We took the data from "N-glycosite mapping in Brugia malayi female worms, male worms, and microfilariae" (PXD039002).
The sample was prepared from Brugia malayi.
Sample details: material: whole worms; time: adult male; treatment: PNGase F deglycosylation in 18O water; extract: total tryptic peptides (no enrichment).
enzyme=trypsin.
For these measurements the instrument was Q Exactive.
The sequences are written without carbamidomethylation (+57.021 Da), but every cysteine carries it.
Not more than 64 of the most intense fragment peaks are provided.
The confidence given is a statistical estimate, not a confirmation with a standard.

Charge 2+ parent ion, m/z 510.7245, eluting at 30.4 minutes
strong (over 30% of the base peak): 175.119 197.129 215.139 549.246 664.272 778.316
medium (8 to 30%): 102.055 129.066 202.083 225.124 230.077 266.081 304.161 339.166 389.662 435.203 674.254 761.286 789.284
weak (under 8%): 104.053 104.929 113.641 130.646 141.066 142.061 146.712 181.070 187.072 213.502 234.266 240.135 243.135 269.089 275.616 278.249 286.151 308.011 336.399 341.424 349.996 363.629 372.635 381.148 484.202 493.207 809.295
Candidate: EINDNMER, confident, 99%
Chemical formula: C39H65N13O17S | Calculated mass: 1019.4342 Da | Precursor mass error: +0.2 ppm | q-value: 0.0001 | Neutral mass: 1019.434 Da
Ions assigned:
215.139 → a2+
778.316 → y6+
664.272 → y5+
549.246 → y4+
175.119 → y1+
435.203 → y3+
304.161 → y2+
761.286 → y6-NH3+
225.124 → b2-H2O+
230.077 → int ND
102.055 → a1+
339.166 → b3-H2O+
202.083 → int ND-CO
389.662 → y6++
243.135 → b2+
286.151 → y2-H2O+
381.148 → y6-NH3++
104.053 → Imm-M